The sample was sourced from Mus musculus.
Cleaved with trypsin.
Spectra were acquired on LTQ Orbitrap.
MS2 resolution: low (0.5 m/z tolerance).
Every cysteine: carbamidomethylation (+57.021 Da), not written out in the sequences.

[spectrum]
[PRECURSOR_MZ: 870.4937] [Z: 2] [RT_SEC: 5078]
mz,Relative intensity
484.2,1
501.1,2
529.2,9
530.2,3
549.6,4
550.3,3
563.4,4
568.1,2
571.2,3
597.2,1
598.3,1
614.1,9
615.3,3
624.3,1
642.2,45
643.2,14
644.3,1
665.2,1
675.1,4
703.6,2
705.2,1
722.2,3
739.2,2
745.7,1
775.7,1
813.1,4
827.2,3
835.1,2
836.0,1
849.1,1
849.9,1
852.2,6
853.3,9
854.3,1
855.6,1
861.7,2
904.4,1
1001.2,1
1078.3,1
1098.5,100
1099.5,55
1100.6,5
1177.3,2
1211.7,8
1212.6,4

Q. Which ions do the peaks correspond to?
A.
529.2 → b4
530.2 → b4 isotope
549.6 → y10 2+
563.4 → y5
614.1 → a5
642.2 → b5
643.2 → b5 isotope
739.2 → b6
1098.5 → y10
1099.5 → y10 isotope
1211.7 → y11
1212.6 → y11 isotope

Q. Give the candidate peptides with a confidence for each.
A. DYLHLPPEIVPATLR(+6)
Certainty: confident, 99%

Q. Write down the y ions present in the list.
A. y5, y10 and y11.

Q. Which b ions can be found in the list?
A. b4, b5 and b6.

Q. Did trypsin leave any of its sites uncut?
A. Zero missed sites.

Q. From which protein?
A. Small ribosomal subunit protein eS10 (Rps10, P63325), residues 81 to 95; number of other genes with the same peptide: 1.